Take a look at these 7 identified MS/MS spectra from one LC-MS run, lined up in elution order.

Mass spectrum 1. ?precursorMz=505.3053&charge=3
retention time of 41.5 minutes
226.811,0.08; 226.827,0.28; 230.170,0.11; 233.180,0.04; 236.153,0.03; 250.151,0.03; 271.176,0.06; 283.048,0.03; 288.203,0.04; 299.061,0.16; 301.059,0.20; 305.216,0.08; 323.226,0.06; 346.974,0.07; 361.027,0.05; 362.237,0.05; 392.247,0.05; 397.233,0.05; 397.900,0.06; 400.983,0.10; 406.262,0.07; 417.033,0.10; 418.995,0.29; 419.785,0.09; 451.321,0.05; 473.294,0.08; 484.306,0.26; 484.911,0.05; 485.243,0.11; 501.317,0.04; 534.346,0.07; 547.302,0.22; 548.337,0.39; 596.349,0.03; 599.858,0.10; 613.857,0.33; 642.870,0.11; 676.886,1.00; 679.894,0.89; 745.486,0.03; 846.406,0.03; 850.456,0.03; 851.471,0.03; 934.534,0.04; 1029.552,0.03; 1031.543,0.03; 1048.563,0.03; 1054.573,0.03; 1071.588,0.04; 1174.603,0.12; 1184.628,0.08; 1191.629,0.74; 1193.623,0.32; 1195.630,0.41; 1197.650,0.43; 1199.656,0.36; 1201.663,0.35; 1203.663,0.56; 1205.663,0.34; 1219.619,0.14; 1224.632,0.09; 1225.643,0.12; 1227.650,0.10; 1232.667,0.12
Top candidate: (+304.21)-TK(+304.21)EQMIR - strong, 90%
Calculated monoisotopic mass: 1512.8943 Da; Intensity explained: 15%; Source protein: Lipoprotein (Bd1804, Q6MM41)
Assignments: 548.337: b4 2+; 613.857: b5 2+; 484.306: b3 2+; 547.302: y4; 419.785: b2 2+; 305.216: intact tag; 406.262: b1; 271.176: y2-NH3; 288.203: y2

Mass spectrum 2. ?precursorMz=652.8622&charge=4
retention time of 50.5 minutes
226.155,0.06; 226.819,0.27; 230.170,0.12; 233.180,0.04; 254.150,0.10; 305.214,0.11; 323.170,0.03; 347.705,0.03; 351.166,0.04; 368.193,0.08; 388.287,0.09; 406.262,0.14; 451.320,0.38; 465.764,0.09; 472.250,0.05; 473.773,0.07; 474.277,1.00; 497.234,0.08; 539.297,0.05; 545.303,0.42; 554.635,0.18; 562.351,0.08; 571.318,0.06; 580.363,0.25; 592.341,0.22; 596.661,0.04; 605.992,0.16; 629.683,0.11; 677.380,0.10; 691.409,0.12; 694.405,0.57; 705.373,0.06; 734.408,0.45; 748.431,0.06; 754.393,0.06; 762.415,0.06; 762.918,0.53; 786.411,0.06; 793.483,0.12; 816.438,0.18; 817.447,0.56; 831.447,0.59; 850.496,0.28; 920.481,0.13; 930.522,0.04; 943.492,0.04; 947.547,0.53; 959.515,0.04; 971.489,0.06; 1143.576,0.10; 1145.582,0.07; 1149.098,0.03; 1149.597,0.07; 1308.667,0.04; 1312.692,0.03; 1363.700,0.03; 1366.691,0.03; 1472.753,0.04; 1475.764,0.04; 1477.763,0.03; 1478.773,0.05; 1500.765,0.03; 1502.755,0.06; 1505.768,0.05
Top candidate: (+304.21)-TWVGGDK(+304.21)DGHPGVNEK(+304.21) - very strong, 99%
Calculated monoisotopic mass: 2607.4227 Da; Intensity explained: 66%; Source protein: Phosphoenolpyruvate carboxylase (ppc, Q6MQ73)
Assignments: 474.277: y6 2+; 831.447: b10 2+; 694.405: y3; 762.918: b9 2+; 947.547: y6; 734.408: b8 2+; 451.320: y1; 850.496: y5; 580.363: y2; 592.341: b2; 554.635: b10 3+; 605.992: b12 3+; 406.262: b1; 920.481: b6; 691.409: b3; 305.214: intact tag; 677.380: y3-NH3; 254.150: internal PGV; 465.764: y6-NH3 2+; 368.193: internal PGVN; 562.351: y2-H2O; 497.234: internal PGVNE; 571.318: y8 2+; 748.431: b4; 930.522: y6-NH3; 959.515: y13 2+; 347.705: y3 2+

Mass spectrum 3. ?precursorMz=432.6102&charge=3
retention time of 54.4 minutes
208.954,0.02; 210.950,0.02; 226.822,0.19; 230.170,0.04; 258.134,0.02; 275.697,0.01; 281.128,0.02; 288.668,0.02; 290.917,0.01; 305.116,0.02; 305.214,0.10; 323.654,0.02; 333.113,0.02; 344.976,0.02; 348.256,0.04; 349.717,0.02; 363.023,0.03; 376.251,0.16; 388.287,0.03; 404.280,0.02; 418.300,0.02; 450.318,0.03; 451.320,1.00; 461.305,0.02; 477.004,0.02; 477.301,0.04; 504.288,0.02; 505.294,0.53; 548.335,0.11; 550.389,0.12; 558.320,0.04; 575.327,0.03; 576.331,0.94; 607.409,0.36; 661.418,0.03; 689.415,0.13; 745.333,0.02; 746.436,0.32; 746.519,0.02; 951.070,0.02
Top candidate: (+304.21)-AEALGVK(+304.21) - very strong, 99%
Calculated monoisotopic mass: 1294.8106 Da; Intensity explained: 85%; Source protein: DNA topoisomerase 1 (topA, Q6MP96)
Assignments: 451.320: y1; 576.331: b3; 505.294: b2; 607.409: y3; 746.436: b5; 376.251: b1; 689.415: b4; 550.389: y2; 548.335: a3; 305.214: intact tag; 348.256: a1; 558.320: b3-H2O; 477.301: a2; 661.418: a4; 275.697: y2 2+

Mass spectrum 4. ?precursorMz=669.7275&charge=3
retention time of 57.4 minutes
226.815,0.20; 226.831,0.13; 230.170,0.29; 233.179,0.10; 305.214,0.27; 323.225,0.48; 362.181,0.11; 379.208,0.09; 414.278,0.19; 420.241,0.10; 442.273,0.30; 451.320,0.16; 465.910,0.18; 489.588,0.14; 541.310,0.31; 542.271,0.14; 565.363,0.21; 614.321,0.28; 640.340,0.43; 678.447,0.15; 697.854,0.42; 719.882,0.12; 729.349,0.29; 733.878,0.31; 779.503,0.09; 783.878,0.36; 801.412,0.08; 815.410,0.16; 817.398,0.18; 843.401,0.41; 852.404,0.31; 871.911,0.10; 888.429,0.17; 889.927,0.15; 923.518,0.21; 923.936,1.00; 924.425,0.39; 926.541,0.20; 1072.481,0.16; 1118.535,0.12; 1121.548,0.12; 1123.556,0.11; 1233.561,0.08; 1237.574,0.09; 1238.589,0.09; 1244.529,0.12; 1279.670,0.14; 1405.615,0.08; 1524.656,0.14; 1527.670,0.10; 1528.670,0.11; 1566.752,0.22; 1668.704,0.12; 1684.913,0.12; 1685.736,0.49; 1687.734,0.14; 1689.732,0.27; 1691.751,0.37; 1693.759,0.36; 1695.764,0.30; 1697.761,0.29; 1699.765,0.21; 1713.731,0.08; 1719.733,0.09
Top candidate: (+304.21)-DK(+304.21)NDFTLNK(+304.21) - strong, 90%
Calculated monoisotopic mass: 2006.1618 Da; Intensity explained: 9%; Source protein: Outer membrane protein beta-barrel domain-containing protein (Bd3043, Q6MIV4)
Assignments: 541.310: b4 2+; 305.214: intact tag; 565.363: y2; 451.320: y1; 678.447: y3; 420.241: b1

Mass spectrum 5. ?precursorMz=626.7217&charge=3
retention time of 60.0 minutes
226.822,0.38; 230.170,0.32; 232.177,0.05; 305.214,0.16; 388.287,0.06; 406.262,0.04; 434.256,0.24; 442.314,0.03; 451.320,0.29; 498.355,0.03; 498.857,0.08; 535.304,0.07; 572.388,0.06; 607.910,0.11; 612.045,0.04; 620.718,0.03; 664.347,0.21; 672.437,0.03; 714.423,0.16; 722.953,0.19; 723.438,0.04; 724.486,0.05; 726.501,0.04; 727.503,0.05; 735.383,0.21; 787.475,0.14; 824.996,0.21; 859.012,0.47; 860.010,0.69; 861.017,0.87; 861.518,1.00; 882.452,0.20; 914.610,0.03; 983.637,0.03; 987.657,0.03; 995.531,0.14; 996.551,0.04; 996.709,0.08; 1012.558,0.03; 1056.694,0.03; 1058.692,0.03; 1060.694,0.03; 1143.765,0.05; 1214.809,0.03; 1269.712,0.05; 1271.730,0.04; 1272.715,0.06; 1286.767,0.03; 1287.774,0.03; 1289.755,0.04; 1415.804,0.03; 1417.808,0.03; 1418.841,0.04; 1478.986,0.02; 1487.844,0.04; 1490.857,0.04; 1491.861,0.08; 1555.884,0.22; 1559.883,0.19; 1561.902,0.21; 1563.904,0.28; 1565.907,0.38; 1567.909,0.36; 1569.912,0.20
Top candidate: (+304.21)-ETEAFLK(+304.21)K(+304.21) - very strong, 99%
Calculated monoisotopic mass: 1877.1444 Da; Intensity explained: 25%; Source protein: S1 motif domain-containing protein (Bd0954, Q6MPA5)
Assignments: 451.320: y1; 434.256: b1; 664.347: b3; 735.383: b4; 882.452: b5; 722.953: y7 2+; 714.423: b7 2+; 305.214: intact tag; 995.531: b6; 607.910: y5 2+; 996.709: y3; 498.857: y3 2+; 535.304: b2; 572.388: y4 2+; 1143.765: y4; 406.262: a1; 1214.809: y5; 442.314: y2 2+; 620.718: prec-H2O 3+; 672.437: y6 2+

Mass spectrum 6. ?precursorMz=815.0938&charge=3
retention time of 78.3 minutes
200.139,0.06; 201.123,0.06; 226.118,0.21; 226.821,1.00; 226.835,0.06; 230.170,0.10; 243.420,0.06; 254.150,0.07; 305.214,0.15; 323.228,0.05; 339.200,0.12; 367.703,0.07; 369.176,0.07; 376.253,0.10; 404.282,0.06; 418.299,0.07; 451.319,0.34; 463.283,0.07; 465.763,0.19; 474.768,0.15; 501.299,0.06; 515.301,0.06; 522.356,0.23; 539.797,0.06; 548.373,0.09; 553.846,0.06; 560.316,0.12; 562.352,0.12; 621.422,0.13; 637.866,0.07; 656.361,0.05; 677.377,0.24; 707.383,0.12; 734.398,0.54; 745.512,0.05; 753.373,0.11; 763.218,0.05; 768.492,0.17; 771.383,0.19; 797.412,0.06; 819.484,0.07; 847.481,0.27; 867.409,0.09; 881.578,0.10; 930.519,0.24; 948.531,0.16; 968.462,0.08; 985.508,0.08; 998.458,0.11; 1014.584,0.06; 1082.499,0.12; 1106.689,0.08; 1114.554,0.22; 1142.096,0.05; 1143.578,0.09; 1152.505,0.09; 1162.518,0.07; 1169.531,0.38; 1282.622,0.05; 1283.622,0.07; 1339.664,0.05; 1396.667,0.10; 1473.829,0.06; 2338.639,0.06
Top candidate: (+304.21)-ASVDGITVNISNTC(+57.02)FGTNLR - very strong, 99%
Calculated monoisotopic mass: 2442.2498 Da; Intensity explained: 38%; Source protein: EF-hand domain-containing protein (Bd2723, Q6MJP7)
Assignments: 734.398: b5; 1169.531: y10; 847.481: b6; 677.377: b4; 930.519: b7-H2O; 948.531: b7; 305.214: intact tag; 707.383: y6; 560.316: y5; 1082.499: y9; 562.352: b3; 376.253: b1; 1396.667: y12; 1152.505: y10-NH3; 867.409: y7; 968.462: y8; 819.484: a6; 463.283: b2; 1283.622: y11 isotope; 1282.622: y11
Further peaks fit a co-eluting peptide: (+304.21)-TSYDITEPQPQLFVAK(+304.21), charge 3, m/z 815.79; its peaks: 451.319: y1; 522.356: y2; 621.422: y3; 656.361: b3; 768.492: y4; 771.383: b4; 881.578: y5; 985.508: b6; 1106.689: y7; 1114.554: b7; 1339.664: b9

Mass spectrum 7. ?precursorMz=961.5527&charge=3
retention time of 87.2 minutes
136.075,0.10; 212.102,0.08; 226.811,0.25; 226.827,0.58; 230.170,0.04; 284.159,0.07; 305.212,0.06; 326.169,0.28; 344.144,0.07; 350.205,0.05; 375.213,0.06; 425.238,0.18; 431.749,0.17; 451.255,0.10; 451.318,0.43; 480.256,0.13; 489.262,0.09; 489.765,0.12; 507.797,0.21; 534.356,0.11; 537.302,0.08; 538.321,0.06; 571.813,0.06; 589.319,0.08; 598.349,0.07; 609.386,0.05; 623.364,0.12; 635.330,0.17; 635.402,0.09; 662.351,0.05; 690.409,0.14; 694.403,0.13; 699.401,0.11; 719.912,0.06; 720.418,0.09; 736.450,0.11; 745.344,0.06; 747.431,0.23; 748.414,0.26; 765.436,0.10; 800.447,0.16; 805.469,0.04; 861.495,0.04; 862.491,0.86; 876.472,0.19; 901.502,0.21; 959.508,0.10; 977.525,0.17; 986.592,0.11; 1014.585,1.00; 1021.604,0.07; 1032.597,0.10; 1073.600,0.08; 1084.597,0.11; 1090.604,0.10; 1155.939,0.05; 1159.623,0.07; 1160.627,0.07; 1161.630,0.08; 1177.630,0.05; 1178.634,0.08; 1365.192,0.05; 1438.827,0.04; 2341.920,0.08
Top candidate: (+304.21)-VQSAGPGIPVEVLGLEAVPAAGDK(+304.21) - very strong, 99%
Calculated monoisotopic mass: 2881.6410 Da; Intensity explained: 53%; Source protein: Translation initiation factor IF-2 (infB, Q6MMS6)
Assignments: 1014.585: b8; 862.491: y6; 451.318: y1; 326.169: internal PVE; 748.414: y5-NH3; 747.431: b5; 901.502: b7; 507.797: y8-H2O 2+; 425.238: internal PVEV; 431.749: y6 2+; 690.409: b4; 694.403: y4; 623.364: y3; 986.592: a8; 765.436: y5; 1032.597: y8; 1161.630: y9; 212.102: internal GPG; 538.321: internal PVEVL; 305.212: intact tag; 1438.827: b12
Further peaks fit a co-eluting peptide: (+304.21)-DNTLQTISYLDDIGNLTTM(+15.99)K(+304.21), charge 3, m/z 960.84; its peaks: 598.349: y2; 635.330: b3; 699.401: y3; 800.447: y4; 876.472: b5; 1084.597: y7; 1090.604: b7; 1177.630: b8

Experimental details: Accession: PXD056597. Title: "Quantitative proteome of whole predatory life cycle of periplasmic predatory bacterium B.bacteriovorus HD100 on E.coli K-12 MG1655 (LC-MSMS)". Taxon: Bdellovibrio bacteriovorus HD100. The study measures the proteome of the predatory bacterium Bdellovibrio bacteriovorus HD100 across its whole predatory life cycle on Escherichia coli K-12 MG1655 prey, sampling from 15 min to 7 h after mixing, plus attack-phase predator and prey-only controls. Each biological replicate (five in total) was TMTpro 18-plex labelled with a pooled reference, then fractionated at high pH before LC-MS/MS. Recorded for this sample: strain: HD100 and K-12 MG1655; material: cell pellet; genotype: wild type; medium: Ca/HEPES buffer. The peptides result from digestion with trypsin. The instrument in this experiment was Orbitrap Fusion Lumos.